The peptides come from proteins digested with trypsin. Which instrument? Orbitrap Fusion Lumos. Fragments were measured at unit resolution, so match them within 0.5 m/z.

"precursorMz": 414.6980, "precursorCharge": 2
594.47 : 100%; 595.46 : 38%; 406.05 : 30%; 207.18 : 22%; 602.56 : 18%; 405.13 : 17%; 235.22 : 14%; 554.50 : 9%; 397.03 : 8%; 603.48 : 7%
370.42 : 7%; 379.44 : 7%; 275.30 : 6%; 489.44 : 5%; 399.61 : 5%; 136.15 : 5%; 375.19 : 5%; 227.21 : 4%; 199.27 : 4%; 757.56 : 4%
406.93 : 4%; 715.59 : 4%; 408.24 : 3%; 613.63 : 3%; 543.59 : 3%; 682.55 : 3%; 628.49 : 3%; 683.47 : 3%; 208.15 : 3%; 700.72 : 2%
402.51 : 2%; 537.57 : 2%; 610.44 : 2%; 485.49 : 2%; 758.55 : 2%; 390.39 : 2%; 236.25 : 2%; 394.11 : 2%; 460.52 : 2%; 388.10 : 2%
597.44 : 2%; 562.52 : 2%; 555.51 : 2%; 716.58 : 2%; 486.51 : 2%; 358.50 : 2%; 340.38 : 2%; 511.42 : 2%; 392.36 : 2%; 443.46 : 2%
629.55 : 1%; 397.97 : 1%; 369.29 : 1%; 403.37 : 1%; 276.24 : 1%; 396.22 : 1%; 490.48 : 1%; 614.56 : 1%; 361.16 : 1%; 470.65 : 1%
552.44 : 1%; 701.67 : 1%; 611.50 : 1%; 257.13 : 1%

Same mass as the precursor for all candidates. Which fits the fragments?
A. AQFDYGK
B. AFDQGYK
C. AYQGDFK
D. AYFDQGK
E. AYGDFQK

AYGDFQK, labeled E.

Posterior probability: 0.98
Peak annotations: 136.15: immonium Y | 207.18: a2+ | 235.22: b2+ | 275.30: y2+ | 406.05: parent-H2O++ | 554.50: b5+ | 555.51: b5+ 13C | 594.47: y5+ | 595.46: y5+ 13C | 682.55: b6+ | 757.56: y6+ | 758.55: y6+ 13C